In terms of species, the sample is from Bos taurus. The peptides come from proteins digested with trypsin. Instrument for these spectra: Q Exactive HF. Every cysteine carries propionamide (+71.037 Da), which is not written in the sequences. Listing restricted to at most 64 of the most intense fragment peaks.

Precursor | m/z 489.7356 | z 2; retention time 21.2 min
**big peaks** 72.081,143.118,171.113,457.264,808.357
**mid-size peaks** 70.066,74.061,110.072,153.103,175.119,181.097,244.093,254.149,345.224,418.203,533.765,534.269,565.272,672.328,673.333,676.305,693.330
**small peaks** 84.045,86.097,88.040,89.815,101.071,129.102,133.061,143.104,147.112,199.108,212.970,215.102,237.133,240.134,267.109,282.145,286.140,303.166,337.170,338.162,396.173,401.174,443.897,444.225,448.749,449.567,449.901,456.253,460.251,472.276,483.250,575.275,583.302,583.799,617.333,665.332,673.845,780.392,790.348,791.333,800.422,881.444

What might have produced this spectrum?
AVDQFNER (prob. 99%)

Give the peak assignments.
immonium V 72.081, immonium E-H2O 84.045, immonium D 88.040, immonium Q 101.071, a_2 143.118, b_2-H2O 153.103, b_2 171.113, y_1 175.119, int(VD) 215.102, int(DQ) 244.093, b_3 286.140, y_5-H2O²⁺ 338.162, y_6-NH3²⁺ 396.173, y_3-NH3 401.174, y_3 418.203, y_4 565.272, y_5-NH3 676.305, y_5 693.330, y_6-H2O 790.348, y_6-NH3 791.333, y_6 808.357

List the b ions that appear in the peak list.
b2 and b3.

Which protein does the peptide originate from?
Cathelicidin-2 (CATHL2, P19660), residues 41 to 48 (not unique: other genes encoding it, 4).

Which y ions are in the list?
y1, y3, y4, y5 and y6.